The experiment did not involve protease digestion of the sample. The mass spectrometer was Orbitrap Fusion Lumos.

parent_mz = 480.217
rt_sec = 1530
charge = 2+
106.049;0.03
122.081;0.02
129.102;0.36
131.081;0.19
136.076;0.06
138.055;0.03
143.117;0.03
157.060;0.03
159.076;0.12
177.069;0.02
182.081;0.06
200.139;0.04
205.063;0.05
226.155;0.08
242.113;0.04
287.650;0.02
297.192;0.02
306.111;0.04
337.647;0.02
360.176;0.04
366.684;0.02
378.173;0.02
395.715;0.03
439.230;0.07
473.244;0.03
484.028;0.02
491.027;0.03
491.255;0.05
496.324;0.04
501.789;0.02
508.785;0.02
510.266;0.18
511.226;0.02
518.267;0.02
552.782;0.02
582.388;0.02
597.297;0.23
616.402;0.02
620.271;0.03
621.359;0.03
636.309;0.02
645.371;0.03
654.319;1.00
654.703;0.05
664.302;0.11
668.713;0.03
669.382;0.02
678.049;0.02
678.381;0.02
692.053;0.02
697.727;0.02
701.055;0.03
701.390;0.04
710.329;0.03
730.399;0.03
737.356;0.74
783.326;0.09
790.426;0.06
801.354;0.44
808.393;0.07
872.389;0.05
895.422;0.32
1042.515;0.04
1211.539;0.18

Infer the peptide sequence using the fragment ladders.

Neutral mass 958.419 Da (precursor m/z 480.217, 2+).

y series, read from the C-terminus, starting from water plus a proton (19.018):
y1 182.081: +163.063 = Y
y3 439.230: +257.149 = a gap (could be E + K, or R + T, in either order)
y4 510.266: +71.036 = A
y5 597.297: +87.031 = S
y6 654.319: +57.022 = G
y7 801.354: +147.035 = M(+15.99)
y8 872.389: +71.035 = A
Intact peptide (MH+) less the final y ion: 87.04 = S

b ladder (N-terminus first), start = proton (1.007):
b2 159.076: +158.069 = a gap (could be A + S, or G + T, in either order)
b3 306.111: +147.035 = M(+15.99)

Partial sequence: SAM[+15.9949]GSA[gap 257.149]Y.

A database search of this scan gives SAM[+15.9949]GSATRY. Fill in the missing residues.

257.149 = TR (calculated 257.149)
Peptide mass: 958.418 Da (calculated).

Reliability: 99%
Peak labels: [(131.081, "a(2)"), (136.076, "immonium Y"), (159.076, "b(2)"), (177.069, "internal M[+15.9949]G-CO"), (182.081, "y(1)"), (205.063, "internal M[+15.9949]G"), (242.113, "b(3)-CH4SO"), (306.111, "b(3)"), (439.230, "y(3)"), (510.266, "y(4)"), (597.297, "y(5)"), (636.309, "y(6)-H2O"), (654.319, "y(6)"), (737.356, "y(7)-CH4SO"), (801.354, "y(7)"), (808.393, "y(8)-CH4SO"), (872.389, "y(8)")]